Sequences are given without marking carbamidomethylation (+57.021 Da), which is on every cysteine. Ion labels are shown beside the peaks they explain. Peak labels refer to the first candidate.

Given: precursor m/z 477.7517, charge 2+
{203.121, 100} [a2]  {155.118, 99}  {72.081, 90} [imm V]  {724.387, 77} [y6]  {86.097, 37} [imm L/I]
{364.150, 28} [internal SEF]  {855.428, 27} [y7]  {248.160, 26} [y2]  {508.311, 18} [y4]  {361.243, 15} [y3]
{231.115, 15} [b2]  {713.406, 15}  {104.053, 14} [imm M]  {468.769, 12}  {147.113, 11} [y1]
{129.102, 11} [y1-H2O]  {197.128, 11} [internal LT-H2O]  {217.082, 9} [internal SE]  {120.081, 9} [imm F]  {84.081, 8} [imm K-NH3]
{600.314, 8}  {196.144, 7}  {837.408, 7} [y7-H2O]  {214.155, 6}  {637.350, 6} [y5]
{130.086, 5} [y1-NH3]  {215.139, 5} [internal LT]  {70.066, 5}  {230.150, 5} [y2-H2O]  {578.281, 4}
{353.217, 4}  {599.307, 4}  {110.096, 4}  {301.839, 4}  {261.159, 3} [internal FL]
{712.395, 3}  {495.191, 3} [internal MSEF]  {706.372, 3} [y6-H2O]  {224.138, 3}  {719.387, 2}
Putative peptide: VMSEFLTK, probability 99%
Modified residues: none | Chemical formula: C43H71N9O13S | Error: -0.4 ppm | Explained intensity: 75% | Bond coverage: 7 of 7 | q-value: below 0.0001 | Protein match: PWWP domain-containing protein (SMACR_04341, A0A8S9A1I4) | Residues: 468-475 | Precursor neutral mass: 953.489 Da | Residues the ladder does not order: none

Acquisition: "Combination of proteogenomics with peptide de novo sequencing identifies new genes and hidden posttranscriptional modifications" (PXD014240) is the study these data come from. Sample origin: Sordaria macrospora. Sample details: strain: R19027 (wild type); genotype: wild type; genome: PRJNA391581; material: mycelium; time: 7 days; medium: BMM liquid medium; method: trypsin digestion, pH 8. The enzyme used for digestion was trypsin.